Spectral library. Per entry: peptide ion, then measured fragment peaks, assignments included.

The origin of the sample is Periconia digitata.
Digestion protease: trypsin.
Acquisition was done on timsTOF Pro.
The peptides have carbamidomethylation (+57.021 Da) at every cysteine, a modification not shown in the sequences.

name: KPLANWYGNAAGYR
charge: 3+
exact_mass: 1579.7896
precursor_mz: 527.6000
Mass          norm. int.    ion
193.33        7
342.15        6
367.70        6
384.62        6
395.20        22            y3
397.64        11
400.73        7
410.27        9             b4
464.19        8             internal-NWY
466.23        24            y4
472.25        9
491.25        6
507.29        18            b5-NH3
518.69        11
522.60        9
522.75        6
524.32        12            b5
537.27        11            y5
565.27        7
651.31        24            y6
682.40        10            a6
691.31        23            y7-NH3
700.82        7
708.34        100           y7
710.39        95            b6
726.39        6
744.40        8
745.36        15            internal-PLANWY
809.40        8
843.46        11
845.48        9
871.42        8             y8
873.46        9             b7
930.48        9             b8
1009.36       13
1020.39       9
1044.51       10            b9
1054.43       29
1075.54       22
2566.11       10
Estimated probability: 0.99